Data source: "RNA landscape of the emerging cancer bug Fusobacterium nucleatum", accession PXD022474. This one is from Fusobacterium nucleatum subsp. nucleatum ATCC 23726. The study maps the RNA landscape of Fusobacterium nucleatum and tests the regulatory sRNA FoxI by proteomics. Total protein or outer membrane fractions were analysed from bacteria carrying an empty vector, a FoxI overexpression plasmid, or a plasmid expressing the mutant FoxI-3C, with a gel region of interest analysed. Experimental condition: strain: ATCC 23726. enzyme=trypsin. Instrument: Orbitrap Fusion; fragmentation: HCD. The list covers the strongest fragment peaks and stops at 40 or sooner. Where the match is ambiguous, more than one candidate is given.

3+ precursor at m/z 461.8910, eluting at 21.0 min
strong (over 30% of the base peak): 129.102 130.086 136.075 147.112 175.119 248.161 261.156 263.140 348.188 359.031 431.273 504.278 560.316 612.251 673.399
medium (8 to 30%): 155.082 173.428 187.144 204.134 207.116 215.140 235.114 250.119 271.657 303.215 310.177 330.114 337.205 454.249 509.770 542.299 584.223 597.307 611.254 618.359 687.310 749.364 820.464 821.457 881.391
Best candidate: EAM[Oxidation]ESFIEQKR
Certainty: secure
Chemical formula: C58H94N16O21S
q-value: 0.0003
Protein: Exodeoxyribonuclease 7 large subunit (xseA, Q8REN3)
Residues: 326-336
Protein's organism: Fusobacterium nucleatum
Observed mass: 1382.651 Da
Assignments: 175.119 [y1]; 271.657 [y4-H2O++]; 303.215 [y2]; 330.114 [b3-H2O]; 337.205 [y5++]; 431.273 [y3]; 454.249 [y7++]; 509.770 [y8-H2O++]; 542.299 [y4-H2O]; 560.316 [y4]; 673.399 [y5]; 820.464 [y6]